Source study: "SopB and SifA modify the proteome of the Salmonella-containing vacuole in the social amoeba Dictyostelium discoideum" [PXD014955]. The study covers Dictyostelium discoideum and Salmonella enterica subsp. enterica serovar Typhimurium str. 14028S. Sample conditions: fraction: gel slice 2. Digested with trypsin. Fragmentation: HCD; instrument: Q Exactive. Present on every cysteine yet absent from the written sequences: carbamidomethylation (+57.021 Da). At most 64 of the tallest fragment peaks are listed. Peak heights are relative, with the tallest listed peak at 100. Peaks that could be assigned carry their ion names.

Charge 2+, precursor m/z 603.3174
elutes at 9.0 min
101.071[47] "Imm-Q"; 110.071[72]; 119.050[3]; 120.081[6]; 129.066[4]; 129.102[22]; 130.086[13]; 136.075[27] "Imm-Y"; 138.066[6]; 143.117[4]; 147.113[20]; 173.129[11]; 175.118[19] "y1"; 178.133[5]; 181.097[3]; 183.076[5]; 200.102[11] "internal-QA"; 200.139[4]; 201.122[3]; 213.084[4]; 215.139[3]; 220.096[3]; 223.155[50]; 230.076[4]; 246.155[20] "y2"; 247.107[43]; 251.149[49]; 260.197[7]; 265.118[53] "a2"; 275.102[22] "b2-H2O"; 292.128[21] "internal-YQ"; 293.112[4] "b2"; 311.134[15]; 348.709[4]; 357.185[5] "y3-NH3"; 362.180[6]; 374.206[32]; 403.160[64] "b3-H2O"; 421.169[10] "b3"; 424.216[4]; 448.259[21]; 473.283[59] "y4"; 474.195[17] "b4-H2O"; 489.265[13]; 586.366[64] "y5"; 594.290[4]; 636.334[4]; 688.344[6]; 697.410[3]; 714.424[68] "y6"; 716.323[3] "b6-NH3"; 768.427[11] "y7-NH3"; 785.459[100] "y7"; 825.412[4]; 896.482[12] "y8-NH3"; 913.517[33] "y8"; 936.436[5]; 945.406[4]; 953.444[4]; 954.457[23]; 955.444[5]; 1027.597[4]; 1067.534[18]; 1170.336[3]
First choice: EYQAQLVQAR
Probability: 0.99
Modifications: none; Chemical formula: C52H84N16O17; Theoretical neutral mass: 1204.6200 Da; Error: +0.2 ppm; Matched intensity: 56%; Bonds covered: 7 of 9; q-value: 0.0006; Protein match: J domain-containing protein (dnajc13, Q54LZ3); Stretches of unproven order: E1-Y2, V7-Q8